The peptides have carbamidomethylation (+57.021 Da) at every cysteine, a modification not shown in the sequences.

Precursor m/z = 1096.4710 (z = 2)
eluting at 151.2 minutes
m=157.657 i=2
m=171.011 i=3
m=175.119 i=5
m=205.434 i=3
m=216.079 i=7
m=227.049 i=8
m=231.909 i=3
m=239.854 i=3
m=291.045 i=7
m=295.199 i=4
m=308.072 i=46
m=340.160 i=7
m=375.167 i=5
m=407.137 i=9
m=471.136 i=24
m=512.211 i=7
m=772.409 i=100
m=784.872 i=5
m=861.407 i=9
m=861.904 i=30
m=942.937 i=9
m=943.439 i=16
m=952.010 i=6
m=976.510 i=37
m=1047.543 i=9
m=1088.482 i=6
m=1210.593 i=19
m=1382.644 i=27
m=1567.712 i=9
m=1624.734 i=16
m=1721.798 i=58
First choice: CM(ox)YPGGQGDYAGFPGCGLLR - confident
Modifications: oxidation on M2; Error: -0.5 ppm; Share of listed intensity explained: 83%; Bond coverage: 10 of 19; Observed mass: 2190.927 Da; Residues whose order the peaks leave open: C1-M2, G6-Q7, G8-D9, G12-F13, P14-L19
Annotation: 175.119 (y1) | 308.072 (b2) | 340.160 (int(PGGQ)) | 375.167 (int(YPGG)) | 407.137 (b3-CH4SO) | 471.136 (b3) | 512.211 (int(PGGQGD)) | 772.409 (y7) | 861.407 (y17++) | 942.937 (y18++) | 943.439 (y18++ iso1) | 976.510 (y9) | 1047.543 (y10) | 1210.593 (y11) | 1382.644 (y13) | 1567.712 (y15) | 1624.734 (y16) | 1721.798 (y17)

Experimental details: Taxonomy: Homo sapiens. Proteins were digested with trypsin. MS2 fragmentation method: HCD.